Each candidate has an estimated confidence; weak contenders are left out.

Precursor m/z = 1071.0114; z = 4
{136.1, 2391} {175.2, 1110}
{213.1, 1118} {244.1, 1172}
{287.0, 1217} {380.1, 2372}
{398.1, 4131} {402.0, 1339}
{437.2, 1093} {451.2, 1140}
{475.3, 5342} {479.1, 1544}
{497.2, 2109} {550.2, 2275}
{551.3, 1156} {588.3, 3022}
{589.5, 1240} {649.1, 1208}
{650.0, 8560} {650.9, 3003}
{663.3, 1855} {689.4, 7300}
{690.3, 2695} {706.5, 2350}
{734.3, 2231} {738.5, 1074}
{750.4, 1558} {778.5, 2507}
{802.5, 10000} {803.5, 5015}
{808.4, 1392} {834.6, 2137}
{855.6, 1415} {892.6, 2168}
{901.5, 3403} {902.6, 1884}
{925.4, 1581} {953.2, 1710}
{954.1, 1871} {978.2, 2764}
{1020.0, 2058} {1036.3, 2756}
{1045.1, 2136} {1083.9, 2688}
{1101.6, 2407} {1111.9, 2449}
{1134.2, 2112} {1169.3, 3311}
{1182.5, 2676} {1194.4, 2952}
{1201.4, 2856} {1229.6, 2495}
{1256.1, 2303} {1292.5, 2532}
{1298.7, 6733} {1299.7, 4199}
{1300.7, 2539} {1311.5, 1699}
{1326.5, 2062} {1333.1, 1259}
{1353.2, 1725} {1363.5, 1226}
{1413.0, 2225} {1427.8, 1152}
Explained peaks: 136.1 imm Y, 175.2 y(1), 380.1 b(3), 402.0 y(7)^2, 451.2 y(8)^2 or a(4), 475.3 y(4), 479.1 b(4), 550.2 b(5), 588.3 y(5), 589.5 y(5) iso1, 650.0 y(12)^2, 663.3 b(6), 689.4 y(6), 690.3 y(6) iso1, 706.5 y(13)^2, 750.4 a(7) or y(20)^3, 778.5 b(7), 802.5 y(7), 803.5 y(7) iso1, 808.4 y(22)^3, 901.5 y(8), 902.6 y(8) iso1, 925.4 b(8), 1182.5 b(10), 1298.7 y(12), 1299.7 y(12) iso1, 1311.5 b(11), 1326.5 y(25)^2
Match: LCYVALDFEQEM[+15.9949]ATAASSSSLEKSYELPDGQVITIGNER (prob. 90%)

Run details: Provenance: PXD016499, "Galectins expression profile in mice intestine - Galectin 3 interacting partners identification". The sample derives from Mus musculus. Experimental condition: strain: C57BL/6; material: jejunum enterocytes. Cleavage enzyme: trypsin. Fragmented using HCD. Low-resolution MS/MS; allow 0.5 m/z on fragment masses.